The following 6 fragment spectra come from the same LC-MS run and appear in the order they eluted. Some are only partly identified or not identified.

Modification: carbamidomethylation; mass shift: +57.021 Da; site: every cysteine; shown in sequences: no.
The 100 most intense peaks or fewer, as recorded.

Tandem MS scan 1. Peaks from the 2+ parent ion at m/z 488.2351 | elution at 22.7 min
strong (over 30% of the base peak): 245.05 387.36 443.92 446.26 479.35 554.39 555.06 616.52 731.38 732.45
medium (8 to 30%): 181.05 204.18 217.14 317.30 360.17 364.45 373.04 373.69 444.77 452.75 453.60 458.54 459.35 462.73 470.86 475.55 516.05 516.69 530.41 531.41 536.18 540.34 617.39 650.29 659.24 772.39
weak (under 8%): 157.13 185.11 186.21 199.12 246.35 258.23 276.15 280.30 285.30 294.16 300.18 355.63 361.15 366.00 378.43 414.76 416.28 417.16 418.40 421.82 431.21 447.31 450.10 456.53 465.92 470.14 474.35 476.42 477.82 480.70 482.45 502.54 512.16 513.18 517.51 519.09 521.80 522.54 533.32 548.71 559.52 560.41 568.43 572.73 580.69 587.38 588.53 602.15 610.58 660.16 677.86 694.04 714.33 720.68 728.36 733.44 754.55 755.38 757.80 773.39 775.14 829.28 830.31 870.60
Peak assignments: 204.18: y2 +GK; 317.30: y3 +I; 446.26: y4 +E; 616.52: y6 +GL; 731.38: y7 +N[Deamidated]; 245.05: b2 +DE; 360.17: b3 +N[Deamidated]; 417.16: b4 +G; 530.41: b5 +L; 659.24: b6 +E; 772.39: b7 +I; 829.28: b8 +G; 512.16: b5-H2O; 513.18: b5-NH3; 217.14: a2; 479.35: precursor-H2O^2; 361.15: b3 M+1; 447.31: y4 M+1; 531.41: b5 M+1; 617.39: y6 M+1; 732.45: y7 M+1; 773.39: b7 M+1
Putative peptide: DEN[Deamidated]GLEIGK
Match probability: 0.99
Close rivals: nothing close
Precursor mass error: -0.0 ppm; Cleavages seen: 7 of 8; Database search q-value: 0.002

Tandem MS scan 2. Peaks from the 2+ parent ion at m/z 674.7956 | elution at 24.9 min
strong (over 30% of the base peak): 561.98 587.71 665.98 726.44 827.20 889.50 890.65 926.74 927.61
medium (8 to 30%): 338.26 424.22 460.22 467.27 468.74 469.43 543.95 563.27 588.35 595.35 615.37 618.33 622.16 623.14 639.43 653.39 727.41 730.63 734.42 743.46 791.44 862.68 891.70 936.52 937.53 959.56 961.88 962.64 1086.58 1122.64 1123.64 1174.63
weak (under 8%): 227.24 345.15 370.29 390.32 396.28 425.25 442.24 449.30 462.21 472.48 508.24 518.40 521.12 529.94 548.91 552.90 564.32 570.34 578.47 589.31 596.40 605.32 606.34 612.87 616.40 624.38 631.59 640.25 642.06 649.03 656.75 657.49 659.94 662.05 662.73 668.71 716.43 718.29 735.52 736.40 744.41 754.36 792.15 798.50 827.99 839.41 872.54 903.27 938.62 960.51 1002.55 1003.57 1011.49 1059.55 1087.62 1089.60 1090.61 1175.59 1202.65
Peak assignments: 338.26: y2 +YR; 467.27: y3 +E; 595.35: y4 +Q; 726.44: y5 +M; 889.50: y6 +Y; 1002.55: y7 +L; 1059.55: y8 +G; 587.71: y9^2 +N[Deamidated]; 460.22: b5; 754.36: b7 +YM; 1011.49: b9 +QE; 449.30: y3-H2O; 872.54: y6-NH3; 442.24: b5-H2O; 605.32: b6-H2O; 736.40: b7-H2O; 1174.63: y9 or b10; 665.98: precursor-H2O^2; 596.40: y4 M+1; 727.41: y5 M+1; 890.65: y6 M+1; 1003.57: y7 M+1
Putative peptide: SSN[Deamidated]GLYMQEYR
Match probability: 0.98
Close rivals: nothing close
Precursor mass error: +0.1 ppm; Cleavages seen: 8 of 10; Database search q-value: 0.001

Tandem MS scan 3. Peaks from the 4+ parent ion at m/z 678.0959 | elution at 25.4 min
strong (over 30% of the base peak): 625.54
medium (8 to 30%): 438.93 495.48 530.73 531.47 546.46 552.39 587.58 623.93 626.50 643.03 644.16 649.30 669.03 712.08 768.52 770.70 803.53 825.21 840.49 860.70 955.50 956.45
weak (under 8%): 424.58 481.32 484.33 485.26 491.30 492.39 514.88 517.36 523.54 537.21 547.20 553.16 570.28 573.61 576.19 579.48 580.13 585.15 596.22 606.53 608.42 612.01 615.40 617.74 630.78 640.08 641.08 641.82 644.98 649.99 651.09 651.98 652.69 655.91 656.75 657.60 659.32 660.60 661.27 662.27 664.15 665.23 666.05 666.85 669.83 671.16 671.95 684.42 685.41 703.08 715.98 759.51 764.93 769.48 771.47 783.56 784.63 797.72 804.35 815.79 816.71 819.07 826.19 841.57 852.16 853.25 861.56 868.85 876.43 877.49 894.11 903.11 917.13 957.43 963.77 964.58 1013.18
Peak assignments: 484.33: y4; 684.42: y6 +AE; 840.49: y8 +GV; 955.50: y9 +N[Deamidated]; 712.08: y14^2; 768.52: y15^2 +I; 825.21: y16^2 +I; 860.70: y17^2 +A; 770.70: y22^3; 803.53: y23^3 +V; 537.21: b5; 876.43: b8 +MAH; 438.93: b8^2; 495.48: b9^2 +L; 530.73: b10^2 +A; 587.58: b11^2 +I; 552.39: b16^3; 623.93: b18^3 +VN[Deamidated]; 643.03: b19^3 +G; 685.41: y6 M+1; 841.57: y8 M+1; 956.45: y9 M+1
Putative peptide: DGQVHMAHLAIIGSHSVN[Deamidated]GVAELHSK at M+1
Match probability: 0.90
Close rivals: nothing close
Cleavages seen: 14 of 25

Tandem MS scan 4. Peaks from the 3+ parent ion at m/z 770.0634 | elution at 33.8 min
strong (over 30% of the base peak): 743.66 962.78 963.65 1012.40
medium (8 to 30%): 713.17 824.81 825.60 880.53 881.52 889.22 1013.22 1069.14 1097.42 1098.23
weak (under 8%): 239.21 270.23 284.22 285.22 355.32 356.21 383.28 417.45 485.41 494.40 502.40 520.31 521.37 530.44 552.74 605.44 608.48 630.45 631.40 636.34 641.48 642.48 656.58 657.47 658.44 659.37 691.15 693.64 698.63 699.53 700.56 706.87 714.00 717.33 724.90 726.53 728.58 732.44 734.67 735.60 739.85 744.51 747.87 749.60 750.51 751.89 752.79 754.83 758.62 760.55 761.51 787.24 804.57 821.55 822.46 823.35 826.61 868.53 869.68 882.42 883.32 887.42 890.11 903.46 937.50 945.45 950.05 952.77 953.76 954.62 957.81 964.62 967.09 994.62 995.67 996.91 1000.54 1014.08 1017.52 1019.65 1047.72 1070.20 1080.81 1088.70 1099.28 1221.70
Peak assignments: 743.66: y12^2; 824.81: y13^2 +Y; 889.22: y14^2 +Q; 962.78: y15^2 +F; 1012.40: y16^2 +V; 1097.42: y18^2 +GL; 284.22: b3 +IGL; 383.28: b4 +V; 530.44: b5 +F; 821.55: b7 +QY; 804.57: b7-NH3; 713.17: y17^3 or b12^2
Putative peptide: IGLVFQYPEHQLFEETVEK at M+2
Match probability: 0.80
Close rivals: IGLVFQ[Deamidated]YPEHQLFEETVEK at M+1, probability 0.10; IGLVFQYPEHQ[Deamidated]LFEETVEK at M+1, probability 0.05

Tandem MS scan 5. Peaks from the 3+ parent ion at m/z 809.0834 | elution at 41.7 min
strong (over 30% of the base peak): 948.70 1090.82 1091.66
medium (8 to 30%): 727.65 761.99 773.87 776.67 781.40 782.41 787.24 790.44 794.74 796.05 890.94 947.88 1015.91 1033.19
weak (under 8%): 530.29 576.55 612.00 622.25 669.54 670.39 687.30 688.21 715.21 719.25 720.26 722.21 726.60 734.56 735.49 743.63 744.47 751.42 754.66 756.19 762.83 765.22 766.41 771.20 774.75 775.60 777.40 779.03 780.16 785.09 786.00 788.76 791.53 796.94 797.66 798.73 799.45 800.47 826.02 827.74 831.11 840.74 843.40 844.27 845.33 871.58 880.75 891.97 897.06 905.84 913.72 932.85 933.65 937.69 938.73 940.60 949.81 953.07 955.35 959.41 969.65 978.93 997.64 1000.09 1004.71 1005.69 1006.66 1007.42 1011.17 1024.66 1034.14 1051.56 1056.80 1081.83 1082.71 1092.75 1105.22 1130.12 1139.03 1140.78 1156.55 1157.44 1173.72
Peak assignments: 800.47: y8; 871.58: y9 +A; 776.67: y15^2; 890.94: y17^2 +DL; 947.88: y18^2 +D; 1033.19: y20^2 +GL; 1090.82: y21^2 +N[Deamidated]; 727.65: y21^3; 530.29: b5
Putative peptide: IMN[Deamidated]GLDDLDVDITHAGEILGALK at M+1
Match probability: 0.90
Close rivals: nothing close
Cleavages seen: 7 of 22

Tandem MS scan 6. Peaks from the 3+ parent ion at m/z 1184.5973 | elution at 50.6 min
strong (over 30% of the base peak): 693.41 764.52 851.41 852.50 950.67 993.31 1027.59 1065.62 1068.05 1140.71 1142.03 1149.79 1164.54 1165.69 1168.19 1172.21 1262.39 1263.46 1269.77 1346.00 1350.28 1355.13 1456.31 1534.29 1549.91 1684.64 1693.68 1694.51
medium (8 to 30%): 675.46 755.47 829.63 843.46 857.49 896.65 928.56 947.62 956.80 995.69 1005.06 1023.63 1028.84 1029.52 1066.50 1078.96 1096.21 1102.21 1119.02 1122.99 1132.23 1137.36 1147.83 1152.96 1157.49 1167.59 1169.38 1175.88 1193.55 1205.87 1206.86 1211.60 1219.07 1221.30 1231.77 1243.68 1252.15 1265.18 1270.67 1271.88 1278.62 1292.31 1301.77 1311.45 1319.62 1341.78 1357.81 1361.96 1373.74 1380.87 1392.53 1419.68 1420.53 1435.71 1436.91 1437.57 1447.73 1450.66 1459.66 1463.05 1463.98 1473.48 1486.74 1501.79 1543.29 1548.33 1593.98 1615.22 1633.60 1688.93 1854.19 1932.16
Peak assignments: 693.41: y7; 764.52: y8 +A; 851.41: y9 +S; 950.67: y10 +V; 1065.62: y11 +D; 1164.54: y12 +V; 1435.71: y15 +GTI; 1205.87: y23^2; 1262.39: y24^2 +L; 843.46: b8; 1027.59: b10 +AI; 1140.71: b11 +L; 1269.77: b12 +E; 1137.36: b21^2; 1350.28: b25^2; 1549.91: b30-H2O^2; 1693.68: b33-H2O^2; 852.50: y9 M+1; 1066.50: y11 M+1; 1270.67: b12 M+1
Putative peptide: VDLEALTTAILECIDNETLGTIVDVSASDGSTVK at M+2
Match probability: 0.80
Close rivals: VDLEALTTAILECIDN[Deamidated]ETLGTIVDVSASDGSTVK at M+1, probability 0.10

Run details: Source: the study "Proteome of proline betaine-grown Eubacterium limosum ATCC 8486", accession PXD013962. Taxonomy: Eubacterium limosum. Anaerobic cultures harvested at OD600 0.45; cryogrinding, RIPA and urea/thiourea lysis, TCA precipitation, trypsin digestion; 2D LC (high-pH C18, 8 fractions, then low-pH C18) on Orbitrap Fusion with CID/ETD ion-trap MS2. Sample conditions: strain: ATCC 8486; material: cells; medium: defined medium with 50 mM proline betaine; treatment: growth substrate proline betaine. The peptides come from proteins digested with trypsin. Instrument of acquisition: Orbitrap Fusion. The fragment scans are low resolution (about ±0.5 m/z).